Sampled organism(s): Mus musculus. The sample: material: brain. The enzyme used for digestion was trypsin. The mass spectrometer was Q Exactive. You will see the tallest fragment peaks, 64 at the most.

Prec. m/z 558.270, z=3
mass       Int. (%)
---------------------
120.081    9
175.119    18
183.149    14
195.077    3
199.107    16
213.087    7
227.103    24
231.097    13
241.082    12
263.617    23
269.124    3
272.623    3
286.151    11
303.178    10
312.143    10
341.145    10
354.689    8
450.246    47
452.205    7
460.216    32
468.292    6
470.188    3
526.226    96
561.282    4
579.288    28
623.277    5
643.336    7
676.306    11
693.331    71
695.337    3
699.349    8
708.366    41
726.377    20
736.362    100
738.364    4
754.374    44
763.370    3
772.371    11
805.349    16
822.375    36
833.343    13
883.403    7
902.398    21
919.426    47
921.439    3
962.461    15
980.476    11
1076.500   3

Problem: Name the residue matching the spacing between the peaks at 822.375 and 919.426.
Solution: The two peaks differ by 97.051; this matches proline (P), residue mass 97.053.

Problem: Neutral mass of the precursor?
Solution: 1671.788 Da, calculated as (m/z − 1.00728) × 3.

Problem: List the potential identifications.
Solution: EEERPLPENEFQR (secure)

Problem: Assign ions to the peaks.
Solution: 120.081 [imm. F]; 175.119 [y1]; 199.107 [PE-CO internal]; 227.103 [PE internal]; 231.097 [a2]; 241.082 [b2-H2O]; 263.617 [b4-H2O++]; 272.623 [b4++]; 286.151 [y2-NH3]; 303.178 [y2]; 312.143 [b5-H2O++]; 341.145 [PEN internal]; 450.246 [y3]; 460.216 [y7++]; 470.188 [PENE internal]; 526.226 [b4-H2O]; 561.282 [y4-H2O]; 579.288 [y4]; 623.277 [b5-H2O]; 643.336 [y10++]; 676.306 [y5-NH3]; 693.331 [y5]; 699.349 [y11-NH3++]; 726.377 [a6]; 736.362 [b6-H2O]; 754.374 [b6]; 763.370 [y12-H2O++]; 805.349 [y6-NH3]; 822.375 [y6]; 902.398 [y7-NH3]; 919.426 [y7]; 962.461 [b8-H2O]; 980.476 [b8]; 1076.500 [b9-H2O]